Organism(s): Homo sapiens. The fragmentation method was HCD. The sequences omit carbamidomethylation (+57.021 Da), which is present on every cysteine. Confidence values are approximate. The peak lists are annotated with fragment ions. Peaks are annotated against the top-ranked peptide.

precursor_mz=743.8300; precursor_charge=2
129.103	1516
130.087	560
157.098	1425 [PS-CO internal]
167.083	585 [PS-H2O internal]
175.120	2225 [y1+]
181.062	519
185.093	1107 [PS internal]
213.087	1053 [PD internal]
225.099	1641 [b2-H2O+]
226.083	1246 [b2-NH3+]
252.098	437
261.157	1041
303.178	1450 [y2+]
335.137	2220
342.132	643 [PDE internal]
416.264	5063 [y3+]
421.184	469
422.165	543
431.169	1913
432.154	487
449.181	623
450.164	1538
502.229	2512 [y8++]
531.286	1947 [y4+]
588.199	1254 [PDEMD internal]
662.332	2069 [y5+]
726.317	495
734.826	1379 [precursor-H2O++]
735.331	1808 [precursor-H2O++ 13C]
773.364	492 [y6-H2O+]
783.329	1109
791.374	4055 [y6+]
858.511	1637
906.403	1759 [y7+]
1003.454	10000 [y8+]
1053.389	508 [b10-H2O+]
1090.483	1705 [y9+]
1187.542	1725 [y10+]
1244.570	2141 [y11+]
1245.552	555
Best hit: QNGPSPDEMDIQR
Est. probability: 90%
Other contenders: n/a
Modifications: none; Chemical formula: C59H95N19O24S; Error: -4.3 ppm; Matched intensity: 76%; Backbone bonds with an ion: 11 of 12; Taxon: Homo sapiens; Measured neutral mass: 1485.645 Da